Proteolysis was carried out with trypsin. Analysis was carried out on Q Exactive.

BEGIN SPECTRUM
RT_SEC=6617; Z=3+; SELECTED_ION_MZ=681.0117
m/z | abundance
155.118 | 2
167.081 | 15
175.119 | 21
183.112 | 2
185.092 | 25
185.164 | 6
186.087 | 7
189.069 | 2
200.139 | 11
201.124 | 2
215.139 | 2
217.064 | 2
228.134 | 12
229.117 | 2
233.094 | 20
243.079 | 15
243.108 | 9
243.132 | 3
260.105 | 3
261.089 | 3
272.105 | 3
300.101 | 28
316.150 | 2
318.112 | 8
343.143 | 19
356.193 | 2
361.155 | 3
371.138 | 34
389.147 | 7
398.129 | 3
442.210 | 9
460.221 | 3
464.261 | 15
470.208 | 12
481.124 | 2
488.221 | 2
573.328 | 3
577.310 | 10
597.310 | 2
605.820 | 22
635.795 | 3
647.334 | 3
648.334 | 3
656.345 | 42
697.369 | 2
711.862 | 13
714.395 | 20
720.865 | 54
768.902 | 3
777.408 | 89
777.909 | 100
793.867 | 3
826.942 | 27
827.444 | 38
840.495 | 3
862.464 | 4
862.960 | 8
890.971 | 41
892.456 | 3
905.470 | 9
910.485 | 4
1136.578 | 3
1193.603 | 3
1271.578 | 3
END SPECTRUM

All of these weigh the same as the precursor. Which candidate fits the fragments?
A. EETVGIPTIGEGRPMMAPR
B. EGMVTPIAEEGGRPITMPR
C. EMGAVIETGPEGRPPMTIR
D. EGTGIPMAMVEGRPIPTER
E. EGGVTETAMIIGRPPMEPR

C = EMGAVIETGPEGRPPMTIR.

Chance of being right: 99%
Ions assigned:
- 777.909: y14++ 13C
- 777.408: y14++
- 720.865: y13++
- 656.345: y12++
- 890.971: y17++
- 827.444: y15++ 13C
- 371.138: b4-H2O+
- 300.101: b3-H2O+
- 826.942: y15++
- 605.820: y11++
- 175.119: y1+
- 233.094: a2+
- 714.395: y6+
- 464.261: y8++
- 243.079: b2-H2O+
- 711.862: y13-H2O++
- 228.134: int. GAV
- 470.208: b5-H2O+
- 577.310: y10++
- 318.112: b3+
- 862.960: y16++ 13C
- 389.147: b4+
- 910.485: y8-NH3+
- 862.464: y16++
- 1136.578: y10-NH3+
- 243.132: int. IE
- 768.902: y14-NH3++
- 1193.603: y11-NH3+
- 260.105: int. MGA
- 261.089: b2+
- 361.155: a4+
- 460.221: a5+
- 647.334: y12-H2O++
- 697.369: y6-NH3+
- 488.221: b5+
- 189.069: int. MG
- 597.310: y11-NH3++
- 215.139: int. TI